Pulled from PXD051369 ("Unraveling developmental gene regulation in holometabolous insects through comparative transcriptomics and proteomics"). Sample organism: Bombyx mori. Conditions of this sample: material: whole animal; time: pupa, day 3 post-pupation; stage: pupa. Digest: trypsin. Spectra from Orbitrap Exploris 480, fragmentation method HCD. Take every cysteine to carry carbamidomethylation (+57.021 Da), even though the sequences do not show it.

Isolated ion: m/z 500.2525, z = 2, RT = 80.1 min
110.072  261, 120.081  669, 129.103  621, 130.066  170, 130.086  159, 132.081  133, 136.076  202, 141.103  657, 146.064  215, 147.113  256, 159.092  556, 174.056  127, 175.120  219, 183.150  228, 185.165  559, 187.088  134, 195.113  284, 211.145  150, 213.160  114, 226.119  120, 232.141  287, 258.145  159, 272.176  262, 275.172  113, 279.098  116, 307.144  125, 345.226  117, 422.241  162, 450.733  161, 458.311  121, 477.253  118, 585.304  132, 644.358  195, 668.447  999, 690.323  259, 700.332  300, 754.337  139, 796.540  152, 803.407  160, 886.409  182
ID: LWN[Deamidated]YFQK (0.99)
Chemical formula: C50H66N10O12
Theoretical neutral mass: 998.4862 Da
Error: +4.3 ppm
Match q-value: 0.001
Precursor neutral mass: 998.490 Da
Assignments:
mz,ion
147.113,y(1)+
275.172,y(2)+
422.241,y(3)+
585.304,y(4)+
700.332,y(5)+
886.409,y(6)+
129.103,y(1)-H2O+
130.086,y(1)-NH3+
258.145,y(2)-NH3+
272.176,a(2)+
120.081,immonium F
136.076,immonium Y
159.092,immonium W